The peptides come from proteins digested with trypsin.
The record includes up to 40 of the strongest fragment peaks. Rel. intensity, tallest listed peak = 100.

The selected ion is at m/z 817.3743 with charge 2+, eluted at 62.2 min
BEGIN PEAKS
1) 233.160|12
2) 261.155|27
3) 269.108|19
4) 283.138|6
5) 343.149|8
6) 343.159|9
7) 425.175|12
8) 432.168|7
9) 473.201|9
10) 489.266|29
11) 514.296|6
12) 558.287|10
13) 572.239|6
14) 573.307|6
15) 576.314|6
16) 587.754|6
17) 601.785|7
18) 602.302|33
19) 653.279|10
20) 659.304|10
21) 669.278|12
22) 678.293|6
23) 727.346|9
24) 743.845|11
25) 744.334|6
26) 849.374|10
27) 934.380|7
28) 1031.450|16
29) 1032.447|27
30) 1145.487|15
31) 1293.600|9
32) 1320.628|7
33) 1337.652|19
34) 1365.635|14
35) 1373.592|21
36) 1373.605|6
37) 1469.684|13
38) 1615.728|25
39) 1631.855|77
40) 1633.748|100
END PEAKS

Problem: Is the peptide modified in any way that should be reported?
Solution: Nope.

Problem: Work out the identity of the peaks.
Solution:
1633.748,parent
489.266,b4
261.155,b2
269.108,y2
1031.450,y8
1145.487,y9
1365.635,b11
1469.684,y12-NH3
233.160,a2
743.845,y12²⁺
343.159,int LDN
601.785,b10²⁺
432.168,y3
934.380,y7
1373.605,y11
678.293,y11-H2O²⁺

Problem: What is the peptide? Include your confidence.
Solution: {"FLLDNPYTHTYSY": "near certain"}